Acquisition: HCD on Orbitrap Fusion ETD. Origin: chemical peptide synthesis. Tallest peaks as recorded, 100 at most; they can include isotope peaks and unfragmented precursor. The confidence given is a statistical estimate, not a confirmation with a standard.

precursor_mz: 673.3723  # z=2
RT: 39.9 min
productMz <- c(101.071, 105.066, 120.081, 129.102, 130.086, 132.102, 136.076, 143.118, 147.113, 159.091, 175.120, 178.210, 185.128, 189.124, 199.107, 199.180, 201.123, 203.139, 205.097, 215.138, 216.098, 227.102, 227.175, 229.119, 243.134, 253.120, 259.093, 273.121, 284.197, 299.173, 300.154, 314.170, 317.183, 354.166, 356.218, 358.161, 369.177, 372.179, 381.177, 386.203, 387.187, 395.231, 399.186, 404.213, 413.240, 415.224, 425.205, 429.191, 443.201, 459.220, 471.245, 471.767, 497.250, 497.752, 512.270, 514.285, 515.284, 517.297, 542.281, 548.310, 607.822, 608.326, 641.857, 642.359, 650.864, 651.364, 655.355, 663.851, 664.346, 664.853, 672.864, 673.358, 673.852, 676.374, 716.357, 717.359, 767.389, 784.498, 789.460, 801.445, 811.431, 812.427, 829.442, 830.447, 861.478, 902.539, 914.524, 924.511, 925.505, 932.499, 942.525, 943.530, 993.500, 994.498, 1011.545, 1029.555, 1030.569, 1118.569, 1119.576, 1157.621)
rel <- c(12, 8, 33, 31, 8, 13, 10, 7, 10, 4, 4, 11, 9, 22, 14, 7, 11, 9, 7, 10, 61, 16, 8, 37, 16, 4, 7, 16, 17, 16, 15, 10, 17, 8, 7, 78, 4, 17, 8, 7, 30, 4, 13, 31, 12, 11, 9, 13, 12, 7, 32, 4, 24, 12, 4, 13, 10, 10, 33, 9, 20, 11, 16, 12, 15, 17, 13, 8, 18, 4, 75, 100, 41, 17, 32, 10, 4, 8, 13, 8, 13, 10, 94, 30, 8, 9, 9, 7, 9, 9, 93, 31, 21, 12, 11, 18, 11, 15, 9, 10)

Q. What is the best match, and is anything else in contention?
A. KSNEGSLLISQGL, confident

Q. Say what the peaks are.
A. 829.44 (b8), 942.53 (b9), 716.36 (b7), 943.53 (b9 13C), 404.21 (y4), 830.45 (b8 13C), 387.19 (y4-NH3), 189.12 (y2), 607.82 (b12++), 1029.56 (b10), 317.18 (y3), 273.12 (int(SQG)), 299.17 (y3-H2O), 300.15 (y3-NH3), 199.11 (b2-NH3), 811.43 (b8-H2O), 132.10 (y1), 101.07 (imm Q), 1030.57 (b10 13C), 1011.55 (b10-H2O), 415.22 (b8++), 608.33 (b12++ 13C), 517.30 (y5), 812.43 (b8-H2O 13C), 717.36 (b7 13C), 1157.62 (b11), 925.51 (b9-NH3), 914.52 (a9), 801.45 (a8), 924.51 (b9-H2O), 386.20 (y4-H2O), 459.22 (b4), 471.77 (b9++)

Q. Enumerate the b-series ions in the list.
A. b4, b7, b8, b9, b10, b11 and b12.

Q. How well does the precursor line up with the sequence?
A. +3.8 ppm, based on a calculated m/z of 673.3697.

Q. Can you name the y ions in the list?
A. y1, y2, y3, y4 and y5.